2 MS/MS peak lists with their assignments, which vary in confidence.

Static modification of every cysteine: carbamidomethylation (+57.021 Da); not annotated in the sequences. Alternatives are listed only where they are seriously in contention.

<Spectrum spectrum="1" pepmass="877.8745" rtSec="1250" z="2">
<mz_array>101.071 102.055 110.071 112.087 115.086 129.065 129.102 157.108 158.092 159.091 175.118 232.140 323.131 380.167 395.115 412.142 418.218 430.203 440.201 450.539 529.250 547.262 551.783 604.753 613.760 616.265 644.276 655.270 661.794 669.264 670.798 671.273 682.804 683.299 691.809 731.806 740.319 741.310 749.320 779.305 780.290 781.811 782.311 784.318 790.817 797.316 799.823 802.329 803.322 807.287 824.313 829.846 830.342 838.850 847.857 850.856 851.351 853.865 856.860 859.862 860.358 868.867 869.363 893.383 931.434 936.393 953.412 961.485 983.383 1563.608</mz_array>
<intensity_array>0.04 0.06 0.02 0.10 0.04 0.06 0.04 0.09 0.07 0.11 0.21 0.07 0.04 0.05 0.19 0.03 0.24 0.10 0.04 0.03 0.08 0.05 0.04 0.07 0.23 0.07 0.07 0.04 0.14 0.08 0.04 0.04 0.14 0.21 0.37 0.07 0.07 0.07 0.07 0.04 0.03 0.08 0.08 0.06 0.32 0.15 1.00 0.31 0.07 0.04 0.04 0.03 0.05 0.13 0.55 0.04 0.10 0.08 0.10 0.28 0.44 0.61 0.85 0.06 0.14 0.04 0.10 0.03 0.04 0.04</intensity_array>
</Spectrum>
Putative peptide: unidentified

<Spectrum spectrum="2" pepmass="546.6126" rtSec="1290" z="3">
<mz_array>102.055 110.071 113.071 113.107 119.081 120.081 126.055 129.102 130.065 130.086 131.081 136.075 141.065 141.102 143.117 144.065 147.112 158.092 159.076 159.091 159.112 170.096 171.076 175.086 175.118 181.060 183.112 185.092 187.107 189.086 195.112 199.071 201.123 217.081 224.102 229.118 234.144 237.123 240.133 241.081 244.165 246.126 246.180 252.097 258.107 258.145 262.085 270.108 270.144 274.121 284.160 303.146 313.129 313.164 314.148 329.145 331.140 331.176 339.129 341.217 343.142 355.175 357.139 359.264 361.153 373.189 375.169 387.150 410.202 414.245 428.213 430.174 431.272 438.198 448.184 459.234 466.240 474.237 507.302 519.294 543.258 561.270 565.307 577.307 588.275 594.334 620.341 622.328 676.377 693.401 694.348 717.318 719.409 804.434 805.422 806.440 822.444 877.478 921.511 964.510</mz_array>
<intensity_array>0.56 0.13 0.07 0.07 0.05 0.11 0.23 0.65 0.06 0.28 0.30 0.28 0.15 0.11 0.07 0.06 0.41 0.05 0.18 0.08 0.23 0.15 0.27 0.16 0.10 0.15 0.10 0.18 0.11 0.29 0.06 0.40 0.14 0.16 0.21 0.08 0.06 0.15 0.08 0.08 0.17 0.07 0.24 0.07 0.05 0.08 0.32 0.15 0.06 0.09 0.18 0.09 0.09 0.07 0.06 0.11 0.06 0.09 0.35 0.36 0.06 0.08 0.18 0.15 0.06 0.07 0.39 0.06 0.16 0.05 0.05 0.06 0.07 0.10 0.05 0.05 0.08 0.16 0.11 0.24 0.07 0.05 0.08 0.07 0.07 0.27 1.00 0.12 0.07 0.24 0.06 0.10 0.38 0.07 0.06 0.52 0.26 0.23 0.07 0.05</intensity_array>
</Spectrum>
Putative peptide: KW(ox)QEEVEVYRQK [0.70] / other [0.30]
Annotation: imm E = 102.06, y1-18 = 129.10, y1-17 = 130.09, imm Y = 136.08, y1 = 147.11, imm W = 159.09, y2-17 = 258.15, b2-18 = 313.16, b2-17 = 314.15, b2 = 331.18, y3-17 = 414.25, y3 = 431.27, b3 = 459.23, y4-17 = 577.31, b4 = 588.28, y4 = 594.33, y5-17 = 676.38, y5 = 693.40, b5 = 717.32, y6-18 = 804.43, y6-17 = 805.42, y6 = 822.44, y7 = 921.51

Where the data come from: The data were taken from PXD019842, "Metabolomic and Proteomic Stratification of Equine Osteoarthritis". Organism of origin: Equus caballus. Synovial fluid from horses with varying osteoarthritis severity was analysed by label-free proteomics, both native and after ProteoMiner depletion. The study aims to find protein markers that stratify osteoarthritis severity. Conditions of this sample: material: synovial fluid; extract: ProteoMiner depleted. The digesting enzyme was trypsin. Data were collected on Q Exactive.